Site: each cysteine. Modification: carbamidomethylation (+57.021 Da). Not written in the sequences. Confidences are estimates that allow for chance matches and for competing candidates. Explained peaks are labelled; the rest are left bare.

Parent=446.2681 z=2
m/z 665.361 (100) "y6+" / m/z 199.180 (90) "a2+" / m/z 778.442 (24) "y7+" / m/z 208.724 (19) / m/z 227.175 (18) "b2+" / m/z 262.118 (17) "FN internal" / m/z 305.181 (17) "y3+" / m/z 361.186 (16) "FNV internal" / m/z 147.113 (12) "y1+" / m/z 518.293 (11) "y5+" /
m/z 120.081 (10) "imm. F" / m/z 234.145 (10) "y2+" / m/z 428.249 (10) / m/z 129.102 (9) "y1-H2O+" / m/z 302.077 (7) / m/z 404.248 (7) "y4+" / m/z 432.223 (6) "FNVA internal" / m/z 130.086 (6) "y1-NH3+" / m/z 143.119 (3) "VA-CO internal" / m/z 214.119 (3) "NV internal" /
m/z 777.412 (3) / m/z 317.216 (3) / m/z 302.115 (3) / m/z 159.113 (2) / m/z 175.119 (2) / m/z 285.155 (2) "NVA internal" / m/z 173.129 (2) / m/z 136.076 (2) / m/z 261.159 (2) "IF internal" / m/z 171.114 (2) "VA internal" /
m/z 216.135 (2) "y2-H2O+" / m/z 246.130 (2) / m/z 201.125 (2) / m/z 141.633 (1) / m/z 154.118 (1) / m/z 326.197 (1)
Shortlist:
#1 IIFNVASK: 0.99
Mods: none | Formula: C42H70N10O11 | Monoisotopic mass: 890.5226 Da | Precursor error: -1.0 ppm | Matched intensity: 86% | Bonds covered: 7 of 7 | Observed mass: 890.522 Da | Order taken from the database: none

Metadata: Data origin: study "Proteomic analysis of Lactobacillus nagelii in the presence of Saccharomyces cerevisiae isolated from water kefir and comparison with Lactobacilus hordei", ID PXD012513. Sample details: organism: Liquorilactobacillus hordei; strain: TMW 1.1822; material: whole culture cells; treatment: none (single culture); time: 10 hour; medium: water kefir medium. Peptides were produced with trypsin as the protease. These are HCD spectra acquired on Q Exactive HF.